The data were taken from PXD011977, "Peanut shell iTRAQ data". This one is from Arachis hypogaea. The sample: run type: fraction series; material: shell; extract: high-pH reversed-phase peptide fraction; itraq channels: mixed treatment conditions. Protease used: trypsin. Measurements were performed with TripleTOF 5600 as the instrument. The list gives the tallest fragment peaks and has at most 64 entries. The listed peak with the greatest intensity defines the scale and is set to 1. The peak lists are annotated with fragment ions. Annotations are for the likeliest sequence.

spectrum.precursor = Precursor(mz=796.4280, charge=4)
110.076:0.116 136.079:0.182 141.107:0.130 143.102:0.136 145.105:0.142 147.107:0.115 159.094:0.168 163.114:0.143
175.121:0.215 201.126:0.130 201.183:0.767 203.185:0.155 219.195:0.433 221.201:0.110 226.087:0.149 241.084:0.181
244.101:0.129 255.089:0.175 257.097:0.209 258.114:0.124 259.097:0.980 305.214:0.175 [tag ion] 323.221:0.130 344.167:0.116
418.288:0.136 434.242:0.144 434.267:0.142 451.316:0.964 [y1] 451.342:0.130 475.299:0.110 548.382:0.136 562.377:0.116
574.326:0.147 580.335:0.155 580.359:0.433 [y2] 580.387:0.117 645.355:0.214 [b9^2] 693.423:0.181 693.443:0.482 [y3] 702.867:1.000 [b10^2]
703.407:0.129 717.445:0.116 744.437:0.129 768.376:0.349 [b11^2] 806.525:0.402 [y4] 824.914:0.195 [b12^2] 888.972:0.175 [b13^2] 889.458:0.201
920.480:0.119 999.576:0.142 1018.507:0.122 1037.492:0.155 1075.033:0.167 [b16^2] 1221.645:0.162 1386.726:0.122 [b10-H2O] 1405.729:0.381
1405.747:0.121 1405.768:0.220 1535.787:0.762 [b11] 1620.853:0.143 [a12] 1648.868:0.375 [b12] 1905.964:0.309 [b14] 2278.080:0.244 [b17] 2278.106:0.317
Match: [+304.2054]-EASALRDELDMLQEENEVILEK[+304.2054], 99%
Formula: C122[13C]14H228N34[15N]2O48S | Theoretical neutral mass: 3181.6638 Da | Cleavages seen: 12 of 21 | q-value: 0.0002 | Protein: Coiled-coil domain-containing protein (Ahy_A08g041182, A0A445C1W5) | Protein's organism: Arachis hypogaea